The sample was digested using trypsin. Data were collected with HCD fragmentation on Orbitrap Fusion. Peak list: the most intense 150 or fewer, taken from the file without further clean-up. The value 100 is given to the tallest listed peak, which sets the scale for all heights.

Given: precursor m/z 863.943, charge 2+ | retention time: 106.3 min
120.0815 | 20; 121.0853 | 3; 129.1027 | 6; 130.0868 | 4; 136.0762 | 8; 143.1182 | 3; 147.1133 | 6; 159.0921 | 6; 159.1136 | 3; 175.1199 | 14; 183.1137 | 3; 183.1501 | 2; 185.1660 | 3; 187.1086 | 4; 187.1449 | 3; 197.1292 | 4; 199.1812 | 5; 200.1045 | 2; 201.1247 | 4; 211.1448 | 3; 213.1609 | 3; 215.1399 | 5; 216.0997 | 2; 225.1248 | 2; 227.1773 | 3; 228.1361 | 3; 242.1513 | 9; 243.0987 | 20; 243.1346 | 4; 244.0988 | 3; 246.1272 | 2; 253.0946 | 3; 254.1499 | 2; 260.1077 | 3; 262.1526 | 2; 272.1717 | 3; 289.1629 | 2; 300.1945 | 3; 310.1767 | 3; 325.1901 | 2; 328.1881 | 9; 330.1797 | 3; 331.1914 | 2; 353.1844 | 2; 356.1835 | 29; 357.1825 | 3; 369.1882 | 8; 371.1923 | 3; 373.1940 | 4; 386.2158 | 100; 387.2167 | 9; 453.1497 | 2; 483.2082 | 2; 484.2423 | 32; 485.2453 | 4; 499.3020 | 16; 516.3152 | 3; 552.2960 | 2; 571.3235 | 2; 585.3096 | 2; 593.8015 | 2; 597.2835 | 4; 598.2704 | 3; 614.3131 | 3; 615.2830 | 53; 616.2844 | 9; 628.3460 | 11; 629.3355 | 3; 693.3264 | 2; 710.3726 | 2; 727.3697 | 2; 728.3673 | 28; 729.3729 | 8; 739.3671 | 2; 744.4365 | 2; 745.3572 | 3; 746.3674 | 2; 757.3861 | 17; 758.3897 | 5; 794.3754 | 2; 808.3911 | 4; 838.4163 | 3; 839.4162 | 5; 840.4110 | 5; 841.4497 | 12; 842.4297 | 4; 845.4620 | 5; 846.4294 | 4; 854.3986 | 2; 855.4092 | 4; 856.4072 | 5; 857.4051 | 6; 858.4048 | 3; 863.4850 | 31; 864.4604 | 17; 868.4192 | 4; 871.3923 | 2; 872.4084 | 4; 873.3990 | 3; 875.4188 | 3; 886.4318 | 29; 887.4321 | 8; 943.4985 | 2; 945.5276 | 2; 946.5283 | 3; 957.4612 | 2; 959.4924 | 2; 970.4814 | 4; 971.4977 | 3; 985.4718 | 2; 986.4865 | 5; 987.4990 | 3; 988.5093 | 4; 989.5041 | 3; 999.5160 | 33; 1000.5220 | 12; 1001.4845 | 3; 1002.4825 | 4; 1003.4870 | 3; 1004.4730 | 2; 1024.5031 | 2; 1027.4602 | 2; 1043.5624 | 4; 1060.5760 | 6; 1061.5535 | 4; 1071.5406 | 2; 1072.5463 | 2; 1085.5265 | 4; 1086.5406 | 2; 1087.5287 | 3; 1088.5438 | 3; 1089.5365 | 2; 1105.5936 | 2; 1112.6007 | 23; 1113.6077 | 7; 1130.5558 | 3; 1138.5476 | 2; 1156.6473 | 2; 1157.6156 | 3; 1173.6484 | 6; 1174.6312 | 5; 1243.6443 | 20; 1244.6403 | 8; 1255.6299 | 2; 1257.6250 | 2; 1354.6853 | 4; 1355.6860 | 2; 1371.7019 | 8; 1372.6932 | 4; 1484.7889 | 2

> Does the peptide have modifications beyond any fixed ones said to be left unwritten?
Reportable modification: yes; acetylation on the N-terminus.

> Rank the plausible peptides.
(ac)-AELQMLLEEEIPGGR
How sure: firm
Alternatives: none

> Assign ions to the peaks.
175.1199 [y1] | 183.1501 [int. IP-CO] | 199.1812 [int. LL-CO] | 211.1448 [int. IP] | 215.1399 [int. EL-CO] | 225.1248 [int. EL-H2O] | 227.1773 [int. LL] | 242.1513 [int. LQ] | 243.0987 [b2] | 243.1346 [int. EL] | 260.1077 [int. QM] | 289.1629 [y3] | 325.1901 [int. IPGG] | 328.1881 [a3] | 353.1844 [int. ELQ-H2O] | 356.1835 [b3] | 369.1882 [y4-NH3] | 371.1923 [int. ELQ] | 373.1940 [int. LQM] | 386.2158 [y4] | 387.2167 [y4 iso1] | 484.2423 [b4] | 485.2453 [b4 iso1] | 499.3020 [y5] | 615.2830 [b5] | 616.2844 [b5 iso1] | 628.3460 [y6] | 728.3673 [b6] | 729.3729 [b6 iso1] | 757.3861 [y7] | 758.3897 [y7 iso1] | 841.4497 [b7] | 868.4192 [y8-H2O] | 886.4318 [y8] | 887.4321 [y8 iso1] | 999.5160 [y9] | 1000.5220 [y9 iso1] | 1112.6007 [y10] | 1113.6077 [y10 iso1] | 1243.6443 [y11] | 1244.6403 [y11 iso1] | 1354.6853 [y12-NH3] | 1355.6860 [y12-NH3 iso1] | 1371.7019 [y12] | 1484.7889 [y13]
Probably mixed in: SVLLC(cam)GIEAQAC(cam)ILNTTLDLLDR (3+, m/z 863.46): 187.1086 [b2] | 300.1945 [b3] | 516.3152 [y4] | 943.4985 [b9] | 946.5283 [y8] | 1060.5760 [y9] | 1173.6484 [y10]